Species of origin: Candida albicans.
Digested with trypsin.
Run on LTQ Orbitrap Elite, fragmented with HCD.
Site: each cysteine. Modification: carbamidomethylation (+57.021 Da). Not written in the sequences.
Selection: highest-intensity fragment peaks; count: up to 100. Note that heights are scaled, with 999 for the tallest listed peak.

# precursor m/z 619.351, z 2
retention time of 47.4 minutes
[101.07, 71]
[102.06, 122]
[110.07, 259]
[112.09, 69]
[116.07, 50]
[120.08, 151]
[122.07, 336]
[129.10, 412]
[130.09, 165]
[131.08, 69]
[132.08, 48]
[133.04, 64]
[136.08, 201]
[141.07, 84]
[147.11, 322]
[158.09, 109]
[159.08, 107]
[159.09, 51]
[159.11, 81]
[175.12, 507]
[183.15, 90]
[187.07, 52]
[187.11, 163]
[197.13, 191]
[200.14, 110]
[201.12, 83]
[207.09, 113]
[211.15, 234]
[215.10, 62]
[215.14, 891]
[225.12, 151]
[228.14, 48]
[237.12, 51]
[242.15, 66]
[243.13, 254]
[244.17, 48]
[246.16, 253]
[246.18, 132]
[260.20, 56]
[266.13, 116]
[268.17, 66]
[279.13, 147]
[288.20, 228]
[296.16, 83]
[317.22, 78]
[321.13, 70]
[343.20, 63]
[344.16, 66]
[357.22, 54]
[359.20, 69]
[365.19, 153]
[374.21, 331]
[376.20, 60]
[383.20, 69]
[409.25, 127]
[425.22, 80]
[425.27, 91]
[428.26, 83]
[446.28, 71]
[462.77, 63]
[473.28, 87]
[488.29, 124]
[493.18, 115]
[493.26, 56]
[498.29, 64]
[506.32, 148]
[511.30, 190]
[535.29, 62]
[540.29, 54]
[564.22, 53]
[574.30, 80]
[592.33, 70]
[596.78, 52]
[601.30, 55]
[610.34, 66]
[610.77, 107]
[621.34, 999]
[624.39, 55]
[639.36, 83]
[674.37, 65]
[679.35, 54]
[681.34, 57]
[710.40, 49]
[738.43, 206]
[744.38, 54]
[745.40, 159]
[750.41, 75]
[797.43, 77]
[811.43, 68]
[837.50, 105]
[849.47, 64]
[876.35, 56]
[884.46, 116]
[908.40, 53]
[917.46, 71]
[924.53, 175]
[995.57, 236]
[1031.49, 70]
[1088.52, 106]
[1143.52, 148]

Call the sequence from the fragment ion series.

The precursor sits at m/z 619.351 with charge 2+, so the neutral mass is 1236.687 Da.

y ladder (C-terminus first), start = water + proton (19.018):
y1 147.11: +128.09 = K
y2 246.18: +99.07 = V
y4 511.30: +265.12 = perhaps H + Q (order unknown)
y5 624.39: +113.09 = L/I
y6 738.43: +114.04 = N
y7 837.50: +99.07 = V
y8 924.53: +87.03 = S
y9 995.57: +71.04 = A
Final y -> MH+: 242.12 = perhaps E + L/I, or K + N (order unknown)

Result: <gap 242.12>ASVNL<gap 265.12>VK, incomplete where a mass is shown. L is written for L/I.

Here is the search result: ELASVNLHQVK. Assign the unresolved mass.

- EL: calculated 242.127, observed 242.12
- HQ: calculated 265.117, observed 265.12
Whole peptide: calculated 1236.683 Da, measured 1236.687.

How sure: 99%
Assigned peaks:
a2	215.14
y1-H2O	129.10
y1	147.11
H immonium	110.07
b2	243.13
y9	995.57
y6	738.43
y4	511.30
y8	924.53
y1-NH3	130.09
b2-H2O	225.12
y2	246.18
a1	102.06
y7	837.50
b3-H2O	296.16
Q immonium	101.07
b4-H2O	383.20
p-H2O++	610.34
y9++	498.29
y8++	462.77
internal NLHQ	493.26
y5	624.39
y3-NH3	357.22